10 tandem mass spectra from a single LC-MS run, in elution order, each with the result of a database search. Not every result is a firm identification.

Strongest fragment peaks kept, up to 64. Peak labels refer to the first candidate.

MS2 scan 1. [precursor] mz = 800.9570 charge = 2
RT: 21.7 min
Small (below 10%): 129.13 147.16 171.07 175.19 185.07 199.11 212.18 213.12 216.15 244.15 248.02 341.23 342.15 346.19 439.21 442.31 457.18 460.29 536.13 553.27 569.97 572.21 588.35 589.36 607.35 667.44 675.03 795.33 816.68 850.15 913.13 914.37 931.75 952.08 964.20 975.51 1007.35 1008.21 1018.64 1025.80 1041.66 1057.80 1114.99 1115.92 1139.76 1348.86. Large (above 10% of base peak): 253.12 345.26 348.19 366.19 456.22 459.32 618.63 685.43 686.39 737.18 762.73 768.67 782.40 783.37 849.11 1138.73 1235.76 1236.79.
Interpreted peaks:
  129.13 y1-H2O
  147.16 y1
  253.12 b2
  348.19 b3-H2O
  366.19 b3
  569.97 y11++
  618.63 y12++
  675.03 y13++
  816.68 y8
  1041.66 y10
  1138.73 y11
  1139.76 y11 isotope
  1235.76 y12
  1236.79 y12 isotope
  1348.86 y13
Top candidate: HDLPPPKSPALSTLK
Posterior probability: 90%
Lower-ranked matches: none in contention
PTMs: none | Protein: Kinesin-like protein KIF14 (Kif14, L0N7N1)

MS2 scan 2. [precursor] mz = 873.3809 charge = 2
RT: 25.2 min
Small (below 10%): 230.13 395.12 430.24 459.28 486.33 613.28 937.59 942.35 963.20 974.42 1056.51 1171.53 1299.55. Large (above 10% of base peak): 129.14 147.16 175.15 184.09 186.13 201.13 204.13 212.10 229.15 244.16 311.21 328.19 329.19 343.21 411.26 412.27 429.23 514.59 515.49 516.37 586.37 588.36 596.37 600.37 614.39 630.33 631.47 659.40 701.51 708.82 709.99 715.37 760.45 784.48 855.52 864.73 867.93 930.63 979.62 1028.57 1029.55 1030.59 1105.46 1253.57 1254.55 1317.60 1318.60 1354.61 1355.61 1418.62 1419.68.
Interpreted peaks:
  129.14 y1-H2O
  147.16 y1
  201.13 a2
  212.10 b2-NH3
  229.15 b2
  311.21 b3-NH3
  328.19 b3
  411.26 b4-H2O
  412.27 b4-NH3
  429.23 b4
  430.24 b4 isotope
  613.28 a6
  659.40 y10++
  709.99 y11++
  864.73 prec-H2O++
  974.42 y7
  1105.46 y8
  1299.55 y10-H2O
  1317.60 y10
  1318.60 y10 isotope
  1418.62 y11
  1419.68 y11 isotope
Top candidate: NNVTPDMMEEM[Oxidation]YKK
Posterior probability: 50%
Lower-ranked matches: NNVTPDMM[Oxidation]EEMYKK, 30%; NNVTPDM[Oxidation]MEEMYKK, 5%
Protein: Large ribosomal subunit protein uL18 (Rpl5, P47962)

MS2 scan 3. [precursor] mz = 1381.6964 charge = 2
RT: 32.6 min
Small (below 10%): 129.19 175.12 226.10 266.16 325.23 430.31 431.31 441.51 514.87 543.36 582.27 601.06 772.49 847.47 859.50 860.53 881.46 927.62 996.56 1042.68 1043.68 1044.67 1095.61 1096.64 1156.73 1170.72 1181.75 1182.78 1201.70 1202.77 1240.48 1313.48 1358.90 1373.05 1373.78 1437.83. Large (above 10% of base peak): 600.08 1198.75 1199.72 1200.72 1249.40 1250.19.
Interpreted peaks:
  175.12 y1
  266.16 b2
  430.31 y4
  431.31 y4 isotope
  543.36 y5
  772.49 y8
  847.47 b8
  859.50 y9
  860.53 y9 isotope
  996.56 y10
  1095.61 y11
  1096.64 y11 isotope
  1249.40 y25++
  1313.48 y26++
Top candidate: HKPGAVQETTFELGGDVHSGTALPASR
Posterior probability: 90%
Lower-ranked matches: none in contention
PTMs: none | Protein: Afadin (Afdn, Q9QZQ1)

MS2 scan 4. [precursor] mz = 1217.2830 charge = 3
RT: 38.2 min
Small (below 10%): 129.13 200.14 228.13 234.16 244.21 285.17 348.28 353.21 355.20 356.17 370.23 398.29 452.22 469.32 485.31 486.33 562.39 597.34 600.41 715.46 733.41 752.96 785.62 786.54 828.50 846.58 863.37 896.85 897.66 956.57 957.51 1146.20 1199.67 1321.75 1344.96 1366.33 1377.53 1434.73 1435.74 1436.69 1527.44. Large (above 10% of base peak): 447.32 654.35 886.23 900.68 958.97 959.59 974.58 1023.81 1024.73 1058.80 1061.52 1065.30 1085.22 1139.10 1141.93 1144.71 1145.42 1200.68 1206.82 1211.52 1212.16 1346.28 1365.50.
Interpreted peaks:
  129.13 y1-H2O
  200.14 a2
  228.13 b2
  234.16 y2
  285.17 b3
  348.28 y3
  370.23 a4
  398.29 b4
  447.32 y4
  452.22 b5-NH3
  469.32 b5
  562.39 y5
  597.34 b6
  654.35 b7
  733.41 b8-H2O
  958.97 y19++
  1061.52 y32+++
  1065.30 y21++
  1085.22 y33+++
  1141.93 y35+++
  1206.82 y24++
  1211.52 prec-H2O+++
  1321.75 y26++
  1344.96 b27++
  1365.50 y27++
  1527.44 y31++
Top candidate: LNGIAKGPGLSTEPSVPDAQVSTRPSQSAGNADVNSK
Posterior probability: 90%
Lower-ranked matches: none in contention
PTMs: none | Protein: 28S rRNA (cytosine-C(5))-methyltransferase (Nop2, Q922K7)

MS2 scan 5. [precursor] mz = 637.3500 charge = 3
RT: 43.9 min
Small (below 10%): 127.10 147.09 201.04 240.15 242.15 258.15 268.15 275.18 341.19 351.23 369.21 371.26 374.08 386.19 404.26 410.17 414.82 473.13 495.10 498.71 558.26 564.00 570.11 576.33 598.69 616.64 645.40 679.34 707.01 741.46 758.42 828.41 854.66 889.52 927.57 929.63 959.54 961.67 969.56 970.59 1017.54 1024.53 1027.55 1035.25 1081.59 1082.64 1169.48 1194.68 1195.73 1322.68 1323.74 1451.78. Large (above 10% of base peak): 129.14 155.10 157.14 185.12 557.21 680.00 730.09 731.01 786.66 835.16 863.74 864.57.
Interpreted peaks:
  129.14 y1-H2O
  147.09 y1
  157.14 a2
  185.12 b2
  242.15 b3
  258.15 y2-NH3
  275.18 y2
  386.19 y3-H2O
  404.26 y3
  557.21 y15+++
  645.40 y5
  679.34 y12++
  730.09 y13++
  786.66 y14++
  835.16 y15++
  863.74 y16++
  1027.55 y9
Top candidate: AIGPLTSSRGPLDLQEQK
Posterior probability: 99%
Lower-ranked matches: none in contention
PTMs: none | Protein: Cullin-7 (Cul7, Q8VE73)

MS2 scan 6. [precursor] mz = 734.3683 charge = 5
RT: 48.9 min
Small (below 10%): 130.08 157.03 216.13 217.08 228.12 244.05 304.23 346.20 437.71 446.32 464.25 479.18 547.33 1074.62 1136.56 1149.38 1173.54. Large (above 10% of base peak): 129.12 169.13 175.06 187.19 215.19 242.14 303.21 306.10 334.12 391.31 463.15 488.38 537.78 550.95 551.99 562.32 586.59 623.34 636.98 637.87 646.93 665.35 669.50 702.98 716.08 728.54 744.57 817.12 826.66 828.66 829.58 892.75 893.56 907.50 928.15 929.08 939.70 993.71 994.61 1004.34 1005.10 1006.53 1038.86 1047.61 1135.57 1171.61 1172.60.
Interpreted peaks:
  157.03 y1-H2O
  175.06 y1
  228.12 y2-H2O
  242.14 b2
  446.32 y4
  479.18 y9-H2O++
  488.38 b4 or y9++
  537.78 y10++
  547.33 y5
  586.59 y11++
  636.98 y12++
  716.08 y14++
  744.57 y15++
  939.70 b17++
  1004.34 b18++
  1047.61 b19++
  1074.62 y10
  1171.61 y11
  1172.60 y11 isotope
Top candidate: LKDMELAHRELLNSLGGESSGGTTPVGSFHTEAAR
Posterior probability: 90%
Lower-ranked matches: none in contention
PTMs: none | Protein: Rho guanine nucleotide exchange factor 11 (Arhgef11, Q68FM7)

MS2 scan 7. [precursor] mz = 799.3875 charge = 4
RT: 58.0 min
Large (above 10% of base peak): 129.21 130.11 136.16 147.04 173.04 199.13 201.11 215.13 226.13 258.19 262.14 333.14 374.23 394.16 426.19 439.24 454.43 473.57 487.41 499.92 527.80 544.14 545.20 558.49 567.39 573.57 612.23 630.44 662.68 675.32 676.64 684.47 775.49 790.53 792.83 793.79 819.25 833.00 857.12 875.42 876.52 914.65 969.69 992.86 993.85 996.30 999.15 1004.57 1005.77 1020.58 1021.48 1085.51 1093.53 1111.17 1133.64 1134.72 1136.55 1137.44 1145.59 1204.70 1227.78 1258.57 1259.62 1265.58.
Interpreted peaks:
  136.16 immonium Y
  147.04 y1
  173.04 a2
  201.11 b2
  258.19 y2-NH3
  374.23 y3
  439.24 y8++
  567.39 y11++
  684.47 b11++
  775.49 y15++
  833.00 y16++
  875.42 b7
  876.52 y8
  914.65 y17++
  996.30 y18++
  999.15 y26+++
  1020.58 y10
  1021.48 y10 isotope
  1111.17 y20++
  1133.64 y11
Top candidate: TVFRQENVDDYYDTGEELGSGQFAVVKK
Posterior probability: 99%
Lower-ranked matches: none in contention
PTMs: none | Protein: Death-associated protein kinase 1 (Dapk1, Q80YE7)

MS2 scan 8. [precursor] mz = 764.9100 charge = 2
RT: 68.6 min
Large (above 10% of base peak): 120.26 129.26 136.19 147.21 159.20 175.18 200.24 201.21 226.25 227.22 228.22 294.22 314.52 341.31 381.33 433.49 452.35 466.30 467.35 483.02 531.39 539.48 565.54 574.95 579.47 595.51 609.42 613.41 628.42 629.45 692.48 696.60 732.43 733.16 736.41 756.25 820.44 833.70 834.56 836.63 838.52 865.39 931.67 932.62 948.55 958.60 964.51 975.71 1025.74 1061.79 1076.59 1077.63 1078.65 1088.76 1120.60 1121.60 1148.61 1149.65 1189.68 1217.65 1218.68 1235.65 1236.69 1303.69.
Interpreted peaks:
  120.26 immonium F
  147.21 y1
  294.22 y2 or b2
  381.33 y3 or a3
  452.35 y4
  539.48 b9++
  565.54 y5
  574.95 b10++
  696.60 y12++
  736.41 b6
  756.25 prec-H2O++
  865.39 b7
  964.51 b8
  1120.60 y10
  1121.60 y10 isotope
  1148.61 b10
  1149.65 b10 isotope
  1217.65 b11-H2O or y11-H2O
  1235.65 y11
  1236.69 y11 isotope
Top candidate: HRDLVDEVLASFK
Posterior probability: 99%
Lower-ranked matches: none in contention
PTMs: none | Protein: Ubiquitin carboxyl-terminal hydrolase 53 (Usp53, P15975)

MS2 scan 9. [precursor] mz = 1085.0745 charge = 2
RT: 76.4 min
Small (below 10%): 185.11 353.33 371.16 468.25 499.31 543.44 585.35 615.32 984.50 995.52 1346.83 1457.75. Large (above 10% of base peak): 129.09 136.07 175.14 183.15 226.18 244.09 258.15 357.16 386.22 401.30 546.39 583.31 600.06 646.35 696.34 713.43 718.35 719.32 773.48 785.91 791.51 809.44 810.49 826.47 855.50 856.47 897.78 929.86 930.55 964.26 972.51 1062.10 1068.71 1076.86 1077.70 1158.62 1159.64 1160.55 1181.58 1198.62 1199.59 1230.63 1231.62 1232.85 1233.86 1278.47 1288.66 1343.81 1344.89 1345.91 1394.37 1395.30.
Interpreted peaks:
  175.14 y1
  226.18 b2-H2O
  244.09 b2
  357.16 b3
  401.30 y3
  468.25 b4-NH3
  499.31 y4-NH3
  583.31 b5-NH3
  696.34 b6-NH3
  713.43 b6
  773.48 y6
  809.44 b7-NH3
  826.47 b7
  1159.64 y9
  1230.63 y10
  1343.81 y11
Top candidate: QDLQDLLIAKEEQEDLLR
Posterior probability: 99%
Lower-ranked matches: none in contention
PTMs: none | Protein: Cingulin-like protein 1 (Cgnl1, Q6AW69)

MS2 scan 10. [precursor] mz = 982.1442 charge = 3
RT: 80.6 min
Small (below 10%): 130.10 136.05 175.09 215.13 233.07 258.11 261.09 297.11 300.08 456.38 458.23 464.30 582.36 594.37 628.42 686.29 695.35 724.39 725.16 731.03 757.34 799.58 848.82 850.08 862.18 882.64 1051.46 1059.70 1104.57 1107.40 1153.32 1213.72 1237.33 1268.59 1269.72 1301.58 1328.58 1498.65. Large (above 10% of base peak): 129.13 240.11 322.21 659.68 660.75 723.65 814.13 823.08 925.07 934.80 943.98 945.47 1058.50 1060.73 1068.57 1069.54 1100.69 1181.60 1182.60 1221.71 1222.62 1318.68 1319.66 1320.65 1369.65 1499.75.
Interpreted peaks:
  136.05 immonium Y
  175.09 y1
  322.21 y2
  582.36 y4
  695.35 y5
  814.13 b14++
  882.64 y14++
  925.07 y22+++
  943.98 b16++
  945.47 y7
  1051.46 b9-NH3
  1058.50 y8
  1059.70 y8 isotope
  1068.57 b9
  1069.54 b9 isotope
  1181.60 b10
  1182.60 b10 isotope
  1221.71 y9
  1222.62 y9 isotope
  1268.59 b11
  1318.68 y10
  1319.66 y10 isotope
  1369.65 b12
  1498.65 b13
Top candidate: GDGNIRYYEISTEKPYLSYLMEFR
Posterior probability: 99%
Lower-ranked matches: none in contention
PTMs: none | Protein: Coronin-2B (Coro2b, Q8BH44)

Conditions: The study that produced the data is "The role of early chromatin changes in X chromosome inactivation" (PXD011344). Sample organism: Mus musculus. Sample conditions: strain: TX1072 female embryonic stem cell line or derived clone; material: embryonic stem cell nuclear extract; extract: anti-FLAG immunoprecipitation, on-bead digest. Cleaved with trypsin. Instrument: Orbitrap Fusion, HCD. The fragment scans are low resolution (about ±0.5 m/z).